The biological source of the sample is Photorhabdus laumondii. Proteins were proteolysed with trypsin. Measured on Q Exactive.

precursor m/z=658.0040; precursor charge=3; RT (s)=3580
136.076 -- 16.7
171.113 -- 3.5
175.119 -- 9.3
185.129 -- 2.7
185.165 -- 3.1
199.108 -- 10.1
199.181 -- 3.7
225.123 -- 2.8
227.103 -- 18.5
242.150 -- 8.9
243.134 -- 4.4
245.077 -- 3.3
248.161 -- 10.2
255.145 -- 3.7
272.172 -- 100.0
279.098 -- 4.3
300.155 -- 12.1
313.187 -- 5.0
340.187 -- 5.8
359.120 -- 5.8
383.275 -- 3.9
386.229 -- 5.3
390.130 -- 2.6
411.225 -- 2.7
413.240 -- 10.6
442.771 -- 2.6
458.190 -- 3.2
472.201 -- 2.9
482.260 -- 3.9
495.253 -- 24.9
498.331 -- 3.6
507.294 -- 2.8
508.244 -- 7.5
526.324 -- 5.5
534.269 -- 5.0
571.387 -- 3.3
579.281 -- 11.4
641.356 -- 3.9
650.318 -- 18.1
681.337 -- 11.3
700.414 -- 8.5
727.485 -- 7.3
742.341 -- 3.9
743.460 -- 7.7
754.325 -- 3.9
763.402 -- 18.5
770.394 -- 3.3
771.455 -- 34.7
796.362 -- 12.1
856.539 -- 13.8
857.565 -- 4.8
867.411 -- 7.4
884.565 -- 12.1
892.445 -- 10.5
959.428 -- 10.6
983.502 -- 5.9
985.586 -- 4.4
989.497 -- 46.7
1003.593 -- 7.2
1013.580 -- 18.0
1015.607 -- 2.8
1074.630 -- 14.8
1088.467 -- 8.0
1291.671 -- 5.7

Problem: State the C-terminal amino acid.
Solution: K, lysine.

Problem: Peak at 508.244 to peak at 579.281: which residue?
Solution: A residue mass of 71.037, that of alanine (A), matches the observed gap of 71.037.

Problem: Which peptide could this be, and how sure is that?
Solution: LGELIDENVPEIAAMETK - high, 99%

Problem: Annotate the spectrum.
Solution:
  171.11 b_2+
  248.16 y_2+
  300.16 b_3+
  340.19 internal PEI
  359.12 internal DEN
  411.23 internal PEIA
  413.24 b_4+
  458.19 internal DENV
  472.20 internal IDEN
  482.26 internal PEIAA
  495.25 y_9++
  498.33 a_5+
  508.24 y_4+
  526.32 b_5+
  579.28 y_5+
  641.36 b_6+
  650.32 y_6+
  763.40 y_7+
  770.39 b_7+
  867.41 b_8-NH3+
  892.45 y_8+
  983.50 b_9+
  989.50 y_9+
Likely interfering peptide: LQAFEGVVIAIR (2+), giving y_1+ 175.12, b_2+ 242.15, b_3+ 313.19, y_5+ 571.39, y_7+ 727.49, y_9+ 1003.59, y_10+ 1074.63